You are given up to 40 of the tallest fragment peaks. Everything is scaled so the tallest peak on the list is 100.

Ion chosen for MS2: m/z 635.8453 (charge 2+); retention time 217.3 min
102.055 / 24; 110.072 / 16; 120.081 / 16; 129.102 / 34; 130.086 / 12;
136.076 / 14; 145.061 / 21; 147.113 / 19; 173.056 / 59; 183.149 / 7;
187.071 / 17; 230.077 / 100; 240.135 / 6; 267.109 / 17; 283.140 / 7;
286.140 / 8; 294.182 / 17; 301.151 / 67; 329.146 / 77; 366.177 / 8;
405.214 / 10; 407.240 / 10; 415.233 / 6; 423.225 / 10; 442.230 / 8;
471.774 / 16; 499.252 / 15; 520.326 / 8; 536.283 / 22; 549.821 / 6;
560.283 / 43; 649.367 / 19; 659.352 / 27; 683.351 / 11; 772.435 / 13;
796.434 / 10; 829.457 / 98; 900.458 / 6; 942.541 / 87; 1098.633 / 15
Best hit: [Carbamyl]-EGVLGLVHEFK
Assignment confidence: 0.99
Other possibilities: -
Modified residues: carbamylation on the N-terminus; Elemental formula: C58H91N15O17; Precursor mass error: +3.4 ppm; Backbone bonds with an ion: 10 of 10; Protein's organism: Homo sapiens; Order taken from the database: none
Annotated peaks:
- b2, 230.08
- y7, 829.46
- y8, 942.54
- b3, 329.15
- a3, 301.15
- b1, 173.06
- y4, 560.28
- y1-H2O, 129.10
- y5, 659.35
- imm E, 102.06
- a1, 145.06
- y1, 147.11
- internal HE, 267.11
- y2, 294.18
- imm H, 110.07
- y8++, 471.77
- imm F, 120.08
- y10, 1098.63
- b5, 499.25
- y6, 772.44
- y1-NH3, 130.09
- y3, 423.23
- y3-H2O, 405.21
- internal GLVH, 407.24
- b4, 442.23
- internal VHE, 366.18
- y10++, 549.82
- y7++, 415.23

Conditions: organism=Homo sapiens. Conditions of this sample: material: cell line; strain: SNU119. Proteins were subjected to digestion with trypsin. Fragmentation: HCD.